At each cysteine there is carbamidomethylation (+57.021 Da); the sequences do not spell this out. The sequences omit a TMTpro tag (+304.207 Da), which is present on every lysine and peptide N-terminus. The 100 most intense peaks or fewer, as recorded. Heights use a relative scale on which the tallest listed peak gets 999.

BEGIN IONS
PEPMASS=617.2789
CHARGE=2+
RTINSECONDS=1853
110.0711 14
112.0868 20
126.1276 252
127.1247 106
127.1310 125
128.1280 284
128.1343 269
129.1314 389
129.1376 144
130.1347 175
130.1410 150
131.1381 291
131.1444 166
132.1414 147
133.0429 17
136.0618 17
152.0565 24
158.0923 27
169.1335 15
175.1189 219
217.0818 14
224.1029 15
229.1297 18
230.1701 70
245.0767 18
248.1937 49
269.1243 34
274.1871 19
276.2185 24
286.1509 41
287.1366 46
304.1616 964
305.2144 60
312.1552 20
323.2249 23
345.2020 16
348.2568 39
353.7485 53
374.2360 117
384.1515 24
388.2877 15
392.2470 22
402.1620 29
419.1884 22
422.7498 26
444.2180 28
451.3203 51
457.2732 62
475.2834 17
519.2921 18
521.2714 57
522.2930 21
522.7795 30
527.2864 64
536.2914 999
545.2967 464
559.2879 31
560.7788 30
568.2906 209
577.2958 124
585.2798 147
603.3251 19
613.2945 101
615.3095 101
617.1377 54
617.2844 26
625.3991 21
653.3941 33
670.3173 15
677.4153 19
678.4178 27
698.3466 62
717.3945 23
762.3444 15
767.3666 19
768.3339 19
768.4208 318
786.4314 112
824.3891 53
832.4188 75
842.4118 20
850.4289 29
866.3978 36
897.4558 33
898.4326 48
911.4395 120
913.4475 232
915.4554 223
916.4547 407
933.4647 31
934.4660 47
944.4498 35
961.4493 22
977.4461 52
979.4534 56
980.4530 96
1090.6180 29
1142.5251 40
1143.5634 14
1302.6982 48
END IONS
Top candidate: S(+79.97)M(+15.99)PVDER
Estimated confidence: 99%
Mods: phosphorylation on S1 and oxidation on M2
Elemental formula: C41[13C]7H82N11[15N]2O20PS
Error: -0.0 ppm
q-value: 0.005
Organism: Mus musculus
Measured neutral mass: 1232.543 Da
Order not shown by the fragments: P3-V4
Peak labels: imm. R-NH3 112.0868, reporter 126.1276, reporter 127.1247, reporter 127.1310, reporter 128.1280, reporter 128.1343, reporter 129.1314, reporter 129.1376, reporter 130.1347, reporter 130.1410, reporter 131.1381, reporter 131.1444, reporter 132.1414, y1-NH3 158.0923, y1 175.1189, y2-H2O 286.1509, y2-NH3 287.1366, y2 304.1616, tag ion 305.2144, int. PVD 312.1552, y3-NH3 402.1620, y3 419.1884, a1 444.2180, b2-H3PO4 521.2714, prec-H3PO4^2 568.2906, prec-CH4SO^2 585.2798, y5 615.3095, y6-CH4SO 698.3466, b4-H3PO4 717.3945, y6 762.3444, b5-H3PO4 832.4188, b5-CH4SO 866.3978

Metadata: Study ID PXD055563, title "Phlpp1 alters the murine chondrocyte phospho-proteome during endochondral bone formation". The sample was taken from Mus musculus. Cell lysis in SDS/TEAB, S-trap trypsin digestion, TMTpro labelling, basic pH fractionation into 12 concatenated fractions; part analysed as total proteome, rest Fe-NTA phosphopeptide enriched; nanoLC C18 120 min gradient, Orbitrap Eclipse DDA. Sample details: material: chondrocytes; extract: phosphopeptide enriched (Fe-NTA); fraction: 10. Digestion enzyme: trypsin.